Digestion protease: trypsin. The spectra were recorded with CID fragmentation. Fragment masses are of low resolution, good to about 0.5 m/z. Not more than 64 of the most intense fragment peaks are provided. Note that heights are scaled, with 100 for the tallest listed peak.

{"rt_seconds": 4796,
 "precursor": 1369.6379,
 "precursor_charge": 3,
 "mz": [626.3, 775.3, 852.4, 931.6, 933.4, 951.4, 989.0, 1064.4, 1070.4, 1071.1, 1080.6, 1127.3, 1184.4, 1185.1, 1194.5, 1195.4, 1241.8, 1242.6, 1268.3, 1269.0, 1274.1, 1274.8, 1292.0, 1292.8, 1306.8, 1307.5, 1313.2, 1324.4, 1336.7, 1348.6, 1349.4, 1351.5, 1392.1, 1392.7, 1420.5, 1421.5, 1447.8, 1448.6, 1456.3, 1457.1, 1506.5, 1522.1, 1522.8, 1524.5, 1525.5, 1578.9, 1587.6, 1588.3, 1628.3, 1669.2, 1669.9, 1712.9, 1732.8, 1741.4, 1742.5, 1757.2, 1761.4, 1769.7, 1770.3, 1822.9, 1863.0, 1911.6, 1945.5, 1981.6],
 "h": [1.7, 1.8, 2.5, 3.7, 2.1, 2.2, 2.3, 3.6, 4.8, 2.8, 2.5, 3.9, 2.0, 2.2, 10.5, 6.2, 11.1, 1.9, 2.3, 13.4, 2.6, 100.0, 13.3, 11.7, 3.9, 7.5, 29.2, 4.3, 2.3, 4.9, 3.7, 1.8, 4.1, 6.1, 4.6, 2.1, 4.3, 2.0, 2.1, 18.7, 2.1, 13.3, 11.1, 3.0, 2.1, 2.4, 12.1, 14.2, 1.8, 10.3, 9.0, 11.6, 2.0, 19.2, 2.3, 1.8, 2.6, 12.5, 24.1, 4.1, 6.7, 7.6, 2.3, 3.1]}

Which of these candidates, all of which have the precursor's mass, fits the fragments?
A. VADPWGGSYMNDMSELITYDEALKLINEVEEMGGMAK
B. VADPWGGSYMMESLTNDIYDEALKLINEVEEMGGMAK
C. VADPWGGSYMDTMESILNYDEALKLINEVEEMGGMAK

B (VADPWGGSYMMESLTNDIYDEALKLINEVEEMGGMAK).

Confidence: high
Identified fragments: 626.3 is b(6), 852.4 is y(8), 931.6 is y(17)++, 951.4 is y(9), 989.0 is y(18)++, 1064.4 is b(10), 1070.4 is y(19)++, 1080.6 is y(10), 1127.3 is y(20)++, 1184.4 is y(21)++, 1194.5 is y(11), 1241.8 is y(22)++, 1274.8 is y(34)+++, 1292.0 is y(23)++, 1307.5 is y(12), 1313.2 is y(35)+++, 1324.4 is b(12), 1348.6 is y(24)++, 1420.5 is y(13), 1421.5 is y(13) isotope, 1457.1 is b(26)++ or y(26)++, 1506.5 is b(14)-H2O, 1522.1 is y(27)++, 1524.5 is b(14), 1525.5 is b(14) isotope, 1587.6 is y(28)++, 1669.2 is y(29)++, 1712.9 is y(30)++, 1741.4 is y(31)++, 1770.3 is y(32)++, 1822.9 is b(32)++, 1863.0 is y(33)++, 1911.6 is y(34)++, 1945.5 is b(35)++